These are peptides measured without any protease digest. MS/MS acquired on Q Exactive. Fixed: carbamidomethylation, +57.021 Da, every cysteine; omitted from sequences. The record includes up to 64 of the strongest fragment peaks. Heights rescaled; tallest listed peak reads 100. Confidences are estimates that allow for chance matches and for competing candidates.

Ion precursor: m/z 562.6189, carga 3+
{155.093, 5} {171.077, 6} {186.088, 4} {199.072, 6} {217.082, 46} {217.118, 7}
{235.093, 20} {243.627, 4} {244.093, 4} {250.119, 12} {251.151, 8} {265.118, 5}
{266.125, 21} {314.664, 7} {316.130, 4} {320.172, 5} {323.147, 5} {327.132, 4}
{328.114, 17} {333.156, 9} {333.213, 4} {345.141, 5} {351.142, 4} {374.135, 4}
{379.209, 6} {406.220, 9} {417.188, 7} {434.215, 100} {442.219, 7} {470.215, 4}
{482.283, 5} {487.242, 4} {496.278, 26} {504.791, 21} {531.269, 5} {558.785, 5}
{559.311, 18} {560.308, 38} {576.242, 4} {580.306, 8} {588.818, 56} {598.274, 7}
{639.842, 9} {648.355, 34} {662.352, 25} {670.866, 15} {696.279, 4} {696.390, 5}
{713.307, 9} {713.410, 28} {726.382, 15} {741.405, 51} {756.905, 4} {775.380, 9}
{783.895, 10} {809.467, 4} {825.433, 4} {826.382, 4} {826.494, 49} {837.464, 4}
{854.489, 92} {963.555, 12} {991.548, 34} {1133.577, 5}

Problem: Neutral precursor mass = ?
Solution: It comes to 1684.835 Da, via (m/z − 1.00728) × 3.

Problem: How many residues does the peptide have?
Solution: Its length is 14 residues.

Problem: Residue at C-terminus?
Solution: T, threonine.

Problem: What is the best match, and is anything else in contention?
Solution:
#1 RYNPPIIHQGFQDT (confidence 0.99)

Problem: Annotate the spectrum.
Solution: 186.088 -> internal QG, 217.082 -> y2-18, 235.093 -> y2, 244.093 -> internal QD, 251.151 -> internal IH, 266.125 -> internal HQ, 314.664 -> b5^2, 320.172 -> b2, 323.147 -> internal HQG, 333.156 -> internal QGF, 345.141 -> y3-18, 379.209 -> internal IHQ, 406.220 -> a3, 417.188 -> b3-17, 434.215 -> b3, 470.215 -> internal HQGF, 496.278 -> b8^2, 531.269 -> b4, 560.308 -> b9^2, 580.306 -> b10-17^2, 588.818 -> b10^2, 662.352 -> b11^2, 713.410 -> a6, 726.382 -> b12^2, 741.405 -> b6, 775.380 -> b13-17^2, 783.895 -> b13^2, 826.494 -> a7, 837.464 -> b7-17, 854.489 -> b7, 963.555 -> a8, 991.548 -> b8

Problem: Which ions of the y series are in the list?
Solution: y2.

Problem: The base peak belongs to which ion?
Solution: The ion at m/z 434.215 is b3, corresponding to the first 3 residues (RYN), charge 1+.

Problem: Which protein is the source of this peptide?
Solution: C-C motif chemokine 6 (Ccl6, P27784, Mus musculus), residues 33 to 46.